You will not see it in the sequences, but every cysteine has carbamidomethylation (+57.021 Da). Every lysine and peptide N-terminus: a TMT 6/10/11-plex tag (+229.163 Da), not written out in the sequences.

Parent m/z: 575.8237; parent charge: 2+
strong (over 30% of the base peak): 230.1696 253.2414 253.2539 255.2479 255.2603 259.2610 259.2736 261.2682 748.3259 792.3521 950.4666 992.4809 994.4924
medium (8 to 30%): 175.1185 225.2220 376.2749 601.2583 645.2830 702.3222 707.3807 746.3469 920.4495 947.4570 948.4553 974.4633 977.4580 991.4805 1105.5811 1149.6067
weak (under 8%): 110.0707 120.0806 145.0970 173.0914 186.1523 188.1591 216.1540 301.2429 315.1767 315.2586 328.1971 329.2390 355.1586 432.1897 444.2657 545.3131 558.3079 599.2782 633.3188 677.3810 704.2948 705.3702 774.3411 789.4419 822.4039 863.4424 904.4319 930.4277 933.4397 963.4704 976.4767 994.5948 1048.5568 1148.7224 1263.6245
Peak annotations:
120.0806	F immonium
175.1185	y1
230.1696	intact tag
301.2429	a1
328.1971	y3-NH3
329.2390	b1
444.2657	b2
558.3079	b4
677.3810	a5
705.3702	b5
707.3807	y7
822.4039	y8
863.4424	b7
Peptide: VDGGFTGIR [high]
Mods: only the fixed ones
Formula: C48[13C]4H84N13[15N]O15
Calculated monoisotopic mass: 1149.6345 Da
Mass error: -1.4 ppm
Explained intensity: 11%
Bonds covered: 6 of 8
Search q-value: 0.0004
From protein: alpha-1,2-Mannosidase (MGAL_10B067282, A0A8B6CP29)
Protein positions: 697-705
Organism: Mytilus galloprovincialis
Observed mass: 1149.633 Da

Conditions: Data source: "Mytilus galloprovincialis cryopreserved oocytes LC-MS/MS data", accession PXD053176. Organism(s): Mytilus galloprovincialis. Sample details: material: oocytes; multiplexed conditions: seawater control, DMSO 1.5 M, ethylene glycol 1.5 M, each cryoprotectant with flash freezing or monitored slow freezing; fraction: 5. The peptides result from digestion with trypsin. Measurements were performed with LTQ Orbitrap Elite as the instrument.